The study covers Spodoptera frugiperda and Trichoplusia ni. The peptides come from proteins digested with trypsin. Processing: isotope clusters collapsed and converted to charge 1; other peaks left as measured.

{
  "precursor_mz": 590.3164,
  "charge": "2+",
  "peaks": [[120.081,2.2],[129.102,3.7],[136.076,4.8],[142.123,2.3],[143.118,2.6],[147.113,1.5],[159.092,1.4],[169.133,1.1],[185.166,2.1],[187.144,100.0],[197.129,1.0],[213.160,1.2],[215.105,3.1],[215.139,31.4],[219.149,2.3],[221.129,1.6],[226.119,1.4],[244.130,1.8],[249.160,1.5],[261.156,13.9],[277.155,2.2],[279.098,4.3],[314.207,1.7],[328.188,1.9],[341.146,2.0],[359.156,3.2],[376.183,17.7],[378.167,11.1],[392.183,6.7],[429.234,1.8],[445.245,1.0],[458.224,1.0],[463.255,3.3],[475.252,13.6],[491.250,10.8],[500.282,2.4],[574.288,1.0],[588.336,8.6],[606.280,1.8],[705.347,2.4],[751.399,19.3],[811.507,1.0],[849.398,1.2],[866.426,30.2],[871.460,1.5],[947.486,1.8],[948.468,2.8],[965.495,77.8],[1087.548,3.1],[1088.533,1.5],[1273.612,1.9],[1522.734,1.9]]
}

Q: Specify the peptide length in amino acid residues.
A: It contains 10 residues.

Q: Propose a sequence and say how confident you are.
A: {"TIVDYLVDNK": 0.99}

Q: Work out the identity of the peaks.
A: 129.102 (y1-H2O), 136.076 (immonium Y), 147.113 (y1), 185.166 (internal-IV-CO), 187.144 (a2), 197.129 (b2-H2O), 213.160 (internal-IV), 215.139 (b2), 244.130 (y2-NH3), 249.160 (internal-YL-CO), 261.156 (y2), 277.155 (internal-YL), 279.098 (internal-DY), 314.207 (b3), 328.188 (internal-IVD), 359.156 (y3-NH3), 376.183 (y3), 378.167 (internal-VDY), 392.183 (internal-DYL), 429.234 (b4), 458.224 (y4-NH3), 475.252 (y4), 491.250 (internal-IVDY), 574.288 (b5-H2O), 588.336 (y5), 751.399 (y6), 849.398 (y7-NH3), 866.426 (y7), 947.486 (y8-H2O), 948.468 (y8-NH3), 965.495 (y8)

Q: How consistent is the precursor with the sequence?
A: Error 0.0 ppm vs. calculated m/z 590.3164.

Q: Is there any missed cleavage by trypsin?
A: None present.

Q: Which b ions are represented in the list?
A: b2, b3 and b4.

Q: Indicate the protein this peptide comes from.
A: Uncharacterized protein LOC113494676 isoform X1 (LOC113494676, A0A7E5VKP1, Trichoplusia ni), residues 13 to 22.